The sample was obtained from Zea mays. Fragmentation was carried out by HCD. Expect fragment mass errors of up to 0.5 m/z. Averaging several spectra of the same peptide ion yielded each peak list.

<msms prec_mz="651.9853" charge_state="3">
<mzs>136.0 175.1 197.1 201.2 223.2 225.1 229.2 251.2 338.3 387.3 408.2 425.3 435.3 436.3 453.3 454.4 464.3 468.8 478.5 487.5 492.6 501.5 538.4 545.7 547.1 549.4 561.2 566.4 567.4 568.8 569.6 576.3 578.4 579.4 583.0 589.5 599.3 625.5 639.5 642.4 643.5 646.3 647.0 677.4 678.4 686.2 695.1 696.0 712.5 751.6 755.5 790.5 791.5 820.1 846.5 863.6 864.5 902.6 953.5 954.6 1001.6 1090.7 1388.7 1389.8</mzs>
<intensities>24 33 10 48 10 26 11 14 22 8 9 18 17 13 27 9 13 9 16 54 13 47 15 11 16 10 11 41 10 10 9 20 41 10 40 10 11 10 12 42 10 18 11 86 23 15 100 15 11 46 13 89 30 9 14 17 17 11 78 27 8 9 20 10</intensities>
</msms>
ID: DLSHLPNSHYIVNSSDR
Match probability: 99%
Elemental formula: C83H128N26O29 | Matched intensity: 70% | Cleavages seen: 12 of 16
Interpreted peaks:
136.0: imm. Y
175.1: y1
201.2: a2
229.2: b2
435.3: b4-H2O
453.3: b4
454.4: b4 isotope
464.3: y4
501.5: b9 2+
538.4: a5
547.1: y14 3+
566.4: b5
567.4: b5 isotope
576.3: y15 3+
578.4: y5
579.4: y5 isotope
583.0: b10 2+
589.5: y10 2+
639.5: b11 2+
677.4: y6
678.4: y6 isotope
695.1: y12 2+
751.6: y13 2+
790.5: y7
791.5: y7 isotope
820.1: y14 2+
846.5: b8-H2O
863.6: y15 2+
864.5: b8
953.5: y8
954.6: y8 isotope
1001.6: b9
1090.7: y9
1388.7: y12
1389.8: y12 isotope